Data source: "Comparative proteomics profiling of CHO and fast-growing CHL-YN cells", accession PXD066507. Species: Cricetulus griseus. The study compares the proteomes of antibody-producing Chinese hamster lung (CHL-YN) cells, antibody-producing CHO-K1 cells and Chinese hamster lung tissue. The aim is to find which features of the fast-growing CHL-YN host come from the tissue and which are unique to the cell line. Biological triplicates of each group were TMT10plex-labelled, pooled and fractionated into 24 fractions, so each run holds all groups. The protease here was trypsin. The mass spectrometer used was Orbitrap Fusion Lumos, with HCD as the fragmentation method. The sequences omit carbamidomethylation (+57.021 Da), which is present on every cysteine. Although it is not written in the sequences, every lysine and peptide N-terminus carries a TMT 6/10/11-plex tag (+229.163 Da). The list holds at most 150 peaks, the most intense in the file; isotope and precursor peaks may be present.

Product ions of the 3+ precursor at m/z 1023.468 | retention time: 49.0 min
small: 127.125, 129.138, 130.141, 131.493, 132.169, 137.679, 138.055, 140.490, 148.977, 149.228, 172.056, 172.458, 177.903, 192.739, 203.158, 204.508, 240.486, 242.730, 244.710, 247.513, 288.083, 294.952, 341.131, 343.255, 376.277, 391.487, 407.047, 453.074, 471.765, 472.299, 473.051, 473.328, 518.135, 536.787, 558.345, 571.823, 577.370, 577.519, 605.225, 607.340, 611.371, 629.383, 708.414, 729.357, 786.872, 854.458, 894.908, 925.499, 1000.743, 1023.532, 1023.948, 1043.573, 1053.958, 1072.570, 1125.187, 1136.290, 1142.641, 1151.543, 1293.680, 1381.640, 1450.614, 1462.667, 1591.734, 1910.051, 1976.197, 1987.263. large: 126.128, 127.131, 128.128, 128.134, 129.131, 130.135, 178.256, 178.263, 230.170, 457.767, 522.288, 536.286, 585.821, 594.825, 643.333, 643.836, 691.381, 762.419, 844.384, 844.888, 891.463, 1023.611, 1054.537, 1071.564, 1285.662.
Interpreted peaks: 126.128 [tag reporter], 127.125 [tag reporter], 127.131 [tag reporter], 128.128 [tag reporter], 128.134 [tag reporter], 129.131 [tag reporter], 129.138 [tag reporter], 130.135 [tag reporter], 130.141 [tag reporter], 230.170 [tag ion], 288.083 [int DGD], 343.255 [b1], 471.765 [b6++], 472.299 [b2], 536.286 [b7++], 536.787 [b7++ M+1], 558.345 [int EAK], 585.821 [b8++], 611.371 [b3-NH3], 629.383 [int EAKA], 643.333 [b9++], 643.836 [b9++ M+1], 691.381 [y4], 729.357 [b11++], 762.419 [y5], 786.872 [b12++], 844.384 [b13++], 844.888 [b13++ M+1], 854.458 [b5-NH3], 891.463 [y6], 894.908 [b14++], 925.499 [b6-NH3], 1043.573 [a7], 1054.537 [b7-NH3], 1071.564 [b7], 1072.570 [b7 M+1], 1151.543 [y8], 1285.662 [b9], 1381.640 [y10]
Sequences that fit: {"LERENAEVDGDDDTEEMEAKAED": "99%"}
Calculated monoisotopic mass: 3067.3817 Da; Cleavages seen: 14 of 22; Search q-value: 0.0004; Species: Cricetulus griseus; Order not shown by the fragments: R3-A6, G10-D11, E16-M17, K20-D23